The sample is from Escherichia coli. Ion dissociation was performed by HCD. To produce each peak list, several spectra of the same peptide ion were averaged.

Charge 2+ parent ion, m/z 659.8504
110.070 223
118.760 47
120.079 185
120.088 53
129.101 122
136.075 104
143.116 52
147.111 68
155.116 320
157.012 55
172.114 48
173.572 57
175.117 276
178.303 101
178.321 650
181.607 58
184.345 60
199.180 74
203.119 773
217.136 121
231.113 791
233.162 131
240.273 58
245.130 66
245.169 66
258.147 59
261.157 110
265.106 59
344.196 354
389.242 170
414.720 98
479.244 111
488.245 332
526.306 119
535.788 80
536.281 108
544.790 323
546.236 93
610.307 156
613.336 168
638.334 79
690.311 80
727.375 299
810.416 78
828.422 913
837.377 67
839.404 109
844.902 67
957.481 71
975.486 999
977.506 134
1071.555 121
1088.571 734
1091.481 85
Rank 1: VMLFTNSHTIR
Certainty: near certain, 99%
Mods: none
Theoretical neutral mass: 1317.6863 Da
Protein's organism: Escherichia coli
Explained peaks: 175.117 -> y1 | 389.242 -> y3 | 526.306 -> y4 | 613.336 -> y5 | 727.375 -> y6 | 828.422 -> y7 | 414.720 -> y7 2+ | 975.486 -> y8 | 488.245 -> y8 2+ | 1088.571 -> y9 | 544.790 -> y9 2+ | 610.307 -> y10 2+ | 231.113 -> b2 | 344.196 -> b3 | 810.416 -> y7-H2O | 957.481 -> y8-H2O | 479.244 -> y8-H2O 2+ | 1071.555 -> y9-NH3 | 535.788 -> y9-H2O 2+ | 536.281 -> y9-NH3 2+ | 203.119 -> a2 | 217.136 -> internal-ML-CO | 233.162 -> internal-LF-CO | 245.130 -> internal-ML | 261.157 -> internal-LF | 110.070 -> imm H | 120.079 -> imm F